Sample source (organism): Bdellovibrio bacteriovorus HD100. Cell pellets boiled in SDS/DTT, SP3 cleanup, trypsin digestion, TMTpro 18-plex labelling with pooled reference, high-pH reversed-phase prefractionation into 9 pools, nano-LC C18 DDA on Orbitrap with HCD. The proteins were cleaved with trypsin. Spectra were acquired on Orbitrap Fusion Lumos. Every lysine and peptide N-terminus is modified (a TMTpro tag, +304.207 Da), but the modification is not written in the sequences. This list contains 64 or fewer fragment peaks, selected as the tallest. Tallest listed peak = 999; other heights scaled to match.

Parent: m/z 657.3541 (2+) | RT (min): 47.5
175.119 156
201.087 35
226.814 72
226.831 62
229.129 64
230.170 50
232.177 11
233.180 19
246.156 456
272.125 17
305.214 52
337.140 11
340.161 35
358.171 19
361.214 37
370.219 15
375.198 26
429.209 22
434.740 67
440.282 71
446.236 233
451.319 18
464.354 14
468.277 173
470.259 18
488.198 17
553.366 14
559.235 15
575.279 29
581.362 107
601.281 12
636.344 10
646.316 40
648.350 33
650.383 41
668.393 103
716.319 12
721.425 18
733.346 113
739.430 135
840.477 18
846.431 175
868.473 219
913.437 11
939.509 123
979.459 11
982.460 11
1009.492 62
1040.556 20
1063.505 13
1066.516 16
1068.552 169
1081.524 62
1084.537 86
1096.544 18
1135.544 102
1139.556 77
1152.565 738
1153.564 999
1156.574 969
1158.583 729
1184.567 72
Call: YLSAEAEAR
Confidence: 99%
Mods: only the fixed ones; Monoisotopic mass: 1312.6948 Da; Error: -0.9 ppm; Intensity explained: 37%; Protein match: ADP-heptose synthase (rfaE, Q6MPW9); Location: 143-151; Protein's organism: Bdellovibrio bacteriovorus; Stretches of unproven order: none
Labelled peaks:
y1	175.119
y2-17	229.129
y2	246.156
int AEA	272.125
whole tag	305.214
y3-17	358.171
y3	375.198
y4-17	429.209
a1	440.282
y4	446.236
b1	468.277
a2	553.366
y5	575.279
b2	581.362
y6	646.316
prec-18^2	648.350
b3-18	650.383
b3	668.393
y7-17	716.319
b4-18	721.425
y7	733.346
b4	739.430
a5	840.477
y8	846.431
b5	868.473
b6	939.509
a7	1040.556
b7	1068.552